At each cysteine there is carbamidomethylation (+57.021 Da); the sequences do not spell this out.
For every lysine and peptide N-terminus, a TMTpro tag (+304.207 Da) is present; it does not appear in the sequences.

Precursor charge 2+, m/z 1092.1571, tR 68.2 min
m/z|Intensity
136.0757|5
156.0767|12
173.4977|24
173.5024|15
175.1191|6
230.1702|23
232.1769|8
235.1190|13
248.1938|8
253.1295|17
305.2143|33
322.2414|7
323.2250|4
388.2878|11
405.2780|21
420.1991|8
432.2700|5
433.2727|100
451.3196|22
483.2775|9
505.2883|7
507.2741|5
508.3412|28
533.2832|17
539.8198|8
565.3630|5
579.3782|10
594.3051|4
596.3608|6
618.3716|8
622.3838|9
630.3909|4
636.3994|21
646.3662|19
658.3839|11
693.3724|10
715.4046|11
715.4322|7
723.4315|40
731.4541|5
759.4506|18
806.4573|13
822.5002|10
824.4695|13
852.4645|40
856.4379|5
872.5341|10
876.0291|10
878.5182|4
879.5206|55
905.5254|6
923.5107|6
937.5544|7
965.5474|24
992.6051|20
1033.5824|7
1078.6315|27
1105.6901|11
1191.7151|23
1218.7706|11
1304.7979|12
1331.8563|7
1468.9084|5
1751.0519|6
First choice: QPQGHLLLIGVSGAGK, probability 0.99
Modifications: only the fixed ones
Formula: C86[13C]14H169N23[15N]4O26
Theoretical neutral mass: 2182.3083 Da
Error: -4.0 ppm
Cleavages seen: 14 of 15
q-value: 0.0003
Measured neutral mass: 2182.300 Da
Order not shown by the fragments: P2-Q3
Peak identities: 305.2143 intact tag, 405.2780 a1, 420.1991 PQGH internal, 433.2727 b1, 451.3196 y1, 508.3412 y2, 533.2832 PQGHL internal, 579.3782 y3, 596.3608 b8(2+), 630.3909 a3, 636.3994 y4, 646.3662 PQGHLL internal, 658.3839 b3, 715.4046 b4, 723.4315 y5, 822.5002 y6, 824.4695 a5, 852.4645 b5, 876.0291 y15(2+), 879.5206 y7, 937.5544 a6, 965.5474 b6, 992.6051 y8, 1078.6315 b7, 1105.6901 y9, 1191.7151 b8, 1218.7706 y10, 1304.7979 b9, 1331.8563 y11, 1468.9084 y12, 1751.0519 y15
Probable second peptide in the scan: SDSVLVQIDATEGNK/2 at m/z 1092.60, with 507.2741 b2, 565.3630 y2, 594.3051 b3, 622.3838 y3, 693.3724 b4, 806.4573 b5, 905.5254 b6, 923.5107 y6, 1033.5824 b7

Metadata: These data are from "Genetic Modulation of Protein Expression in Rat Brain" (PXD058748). The sample material stems from Rattus norvegicus. Experimental condition: material: whole brain. Digestion was done with trypsin. Acquired on Orbitrap Fusion with HCD.